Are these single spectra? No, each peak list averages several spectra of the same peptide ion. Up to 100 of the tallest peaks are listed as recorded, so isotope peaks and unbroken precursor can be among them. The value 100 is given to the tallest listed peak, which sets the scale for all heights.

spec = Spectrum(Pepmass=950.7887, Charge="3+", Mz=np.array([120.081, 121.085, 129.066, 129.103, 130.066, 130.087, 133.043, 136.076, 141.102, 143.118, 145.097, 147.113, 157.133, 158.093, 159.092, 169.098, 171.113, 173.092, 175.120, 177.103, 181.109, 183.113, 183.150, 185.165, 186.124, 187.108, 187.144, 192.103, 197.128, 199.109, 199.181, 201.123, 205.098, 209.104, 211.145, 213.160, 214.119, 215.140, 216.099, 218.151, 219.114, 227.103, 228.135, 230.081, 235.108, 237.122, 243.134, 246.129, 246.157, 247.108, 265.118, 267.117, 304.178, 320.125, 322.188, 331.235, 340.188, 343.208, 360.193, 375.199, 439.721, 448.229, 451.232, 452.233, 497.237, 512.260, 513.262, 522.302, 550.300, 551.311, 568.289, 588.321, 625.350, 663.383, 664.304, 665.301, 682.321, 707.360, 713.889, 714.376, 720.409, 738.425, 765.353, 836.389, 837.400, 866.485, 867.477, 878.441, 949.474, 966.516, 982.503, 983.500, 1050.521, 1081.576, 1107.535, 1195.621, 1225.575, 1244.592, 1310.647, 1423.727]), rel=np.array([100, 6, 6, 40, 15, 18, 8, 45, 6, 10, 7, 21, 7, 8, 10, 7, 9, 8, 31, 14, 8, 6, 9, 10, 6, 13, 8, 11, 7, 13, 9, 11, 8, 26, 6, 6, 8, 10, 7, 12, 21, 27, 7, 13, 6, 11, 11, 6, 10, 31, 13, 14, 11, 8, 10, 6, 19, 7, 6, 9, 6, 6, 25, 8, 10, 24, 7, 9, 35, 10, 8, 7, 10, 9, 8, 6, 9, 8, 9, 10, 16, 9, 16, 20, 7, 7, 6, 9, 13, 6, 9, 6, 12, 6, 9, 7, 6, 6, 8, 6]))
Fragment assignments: y1 (147.113); y2 (218.151); y3 (331.235); y10 (1107.535); y11 (1244.592); b2 (209.104); b3 (322.188); b4 (451.232); b5 (550.300); b6 (663.383); b7 (720.409); b8 (867.477); b9 (982.503); b10 (1081.576); y1-H2O (129.103); y1-NH3 (130.087); y2-NH3 (201.123); y12-H2O++ (682.321); b3-H2O (304.178); a2 (181.109); a5 (522.302); internal-GFD (320.125); imm. F (120.081); imm. C(cam) (133.043); imm. F iso1 (121.085); b4 iso1 (452.233); b5 iso1 (551.311); b9 iso1 (983.500)
Best match: HAIEVLGFDVC[Carbamidomethyl]LDHHADDFAEQLAK [99%]
Molecular formula: C126H188N34O40S

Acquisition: The sample derives from Escherichia coli. The spectra were recorded with HCD fragmentation.